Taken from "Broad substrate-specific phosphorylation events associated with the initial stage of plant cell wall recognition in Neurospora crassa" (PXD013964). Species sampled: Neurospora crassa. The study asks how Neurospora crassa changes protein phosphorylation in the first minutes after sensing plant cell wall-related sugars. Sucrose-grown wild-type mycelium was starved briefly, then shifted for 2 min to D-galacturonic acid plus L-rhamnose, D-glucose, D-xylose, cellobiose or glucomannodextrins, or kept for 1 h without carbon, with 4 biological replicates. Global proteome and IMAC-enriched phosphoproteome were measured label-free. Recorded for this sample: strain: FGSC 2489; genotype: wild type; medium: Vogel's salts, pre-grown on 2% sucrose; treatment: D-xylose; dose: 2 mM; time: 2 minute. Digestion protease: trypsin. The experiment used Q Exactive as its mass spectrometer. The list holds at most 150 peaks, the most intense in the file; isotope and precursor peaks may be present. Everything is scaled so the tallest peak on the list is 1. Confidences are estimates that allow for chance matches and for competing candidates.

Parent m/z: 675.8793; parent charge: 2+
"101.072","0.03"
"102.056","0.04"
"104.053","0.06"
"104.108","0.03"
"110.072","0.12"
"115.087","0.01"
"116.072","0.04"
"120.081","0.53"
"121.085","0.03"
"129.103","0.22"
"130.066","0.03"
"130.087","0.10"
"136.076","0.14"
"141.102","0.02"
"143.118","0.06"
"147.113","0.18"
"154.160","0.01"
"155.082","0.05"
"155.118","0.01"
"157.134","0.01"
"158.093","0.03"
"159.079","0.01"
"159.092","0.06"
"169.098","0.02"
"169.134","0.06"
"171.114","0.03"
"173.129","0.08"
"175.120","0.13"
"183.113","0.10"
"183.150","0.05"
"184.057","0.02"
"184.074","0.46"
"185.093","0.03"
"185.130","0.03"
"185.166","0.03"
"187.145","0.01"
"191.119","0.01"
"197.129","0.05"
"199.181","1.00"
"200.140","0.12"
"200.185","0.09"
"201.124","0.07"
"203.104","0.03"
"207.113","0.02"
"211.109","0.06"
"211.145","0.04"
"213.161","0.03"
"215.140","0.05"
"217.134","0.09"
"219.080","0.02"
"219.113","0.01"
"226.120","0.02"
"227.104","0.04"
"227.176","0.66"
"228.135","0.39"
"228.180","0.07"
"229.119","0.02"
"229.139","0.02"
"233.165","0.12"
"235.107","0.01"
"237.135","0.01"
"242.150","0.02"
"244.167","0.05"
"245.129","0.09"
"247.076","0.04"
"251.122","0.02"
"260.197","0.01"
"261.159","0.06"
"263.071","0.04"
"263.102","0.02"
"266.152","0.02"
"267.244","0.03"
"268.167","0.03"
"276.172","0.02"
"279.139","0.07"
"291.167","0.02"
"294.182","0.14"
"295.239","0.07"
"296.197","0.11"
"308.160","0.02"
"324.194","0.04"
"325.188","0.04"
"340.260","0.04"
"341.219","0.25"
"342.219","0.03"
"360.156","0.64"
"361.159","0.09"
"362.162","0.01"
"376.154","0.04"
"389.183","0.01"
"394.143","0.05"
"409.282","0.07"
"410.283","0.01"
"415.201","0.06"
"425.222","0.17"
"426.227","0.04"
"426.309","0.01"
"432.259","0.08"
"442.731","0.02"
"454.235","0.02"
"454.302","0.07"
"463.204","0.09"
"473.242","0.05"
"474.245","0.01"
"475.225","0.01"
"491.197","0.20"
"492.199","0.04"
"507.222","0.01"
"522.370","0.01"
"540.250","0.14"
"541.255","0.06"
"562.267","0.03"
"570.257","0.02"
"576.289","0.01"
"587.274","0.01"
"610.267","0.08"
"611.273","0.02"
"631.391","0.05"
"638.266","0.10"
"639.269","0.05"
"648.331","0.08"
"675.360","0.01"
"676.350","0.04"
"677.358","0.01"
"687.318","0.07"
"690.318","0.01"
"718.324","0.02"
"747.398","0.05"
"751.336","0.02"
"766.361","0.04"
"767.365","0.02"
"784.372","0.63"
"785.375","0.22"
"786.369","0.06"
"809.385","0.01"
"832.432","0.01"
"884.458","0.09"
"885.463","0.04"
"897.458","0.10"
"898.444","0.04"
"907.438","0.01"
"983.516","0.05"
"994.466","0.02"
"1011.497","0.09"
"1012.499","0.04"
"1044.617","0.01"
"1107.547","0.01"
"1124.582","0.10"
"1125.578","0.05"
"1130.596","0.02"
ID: ILLNLPFDMFK
Probability: 99%
Mods: none | Mass error: +1.7 ppm | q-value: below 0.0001 | Source protein: Uncharacterized protein (NCU05579, Q7S6Y4) | Taxon: Neurospora crassa | Residues the ladder does not order: none
Peaks accounted for: 104.053 = imm. M; 120.081 = imm. F; 121.085 = imm. F 13C; 129.103 = y1-H2O; 130.087 = y1-NH3; 147.113 = y1; 183.150 = internal LP-CO; 199.181 = a2; 200.140 = internal LN-CO; 200.185 = a2 13C; 211.145 = internal LP; 217.134 = internal PF-CO; 219.080 = internal DM-CO; 227.176 = b2; 228.135 = internal LN; 228.180 = b2 13C; 229.139 = internal LN 13C; 235.107 = internal FD-CO; 245.129 = internal PF; 247.076 = internal DM; 263.102 = internal FD; 276.172 = y2-H2O; 294.182 = y2; 325.188 = internal NLP; 340.260 = b3; 341.219 = internal LLN; 342.219 = internal LLN 13C; 360.156 = internal PFD; 361.159 = internal PFD 13C; 362.162 = internal PFD 13C2; 394.143 = internal FDM; 425.222 = y3; 426.227 = y3 13C; 426.309 = a4; 454.302 = b4; 473.242 = internal LPFD; 474.245 = internal LPFD 13C; 491.197 = internal PFDM; 492.199 = internal PFDM 13C; 540.250 = y4; 541.255 = y4 13C; 638.266 = internal PFDMF; 639.269 = internal PFDMF 13C; 687.318 = y5; 766.361 = y6-H2O; 767.365 = y6-H2O 13C; 784.372 = y6; 785.375 = y6 13C; 897.458 = y7; 994.466 = y8-NH3; 1011.497 = y8; 1012.499 = y8 13C; 1107.547 = y9-NH3; 1124.582 = y9; 1125.578 = y9 13C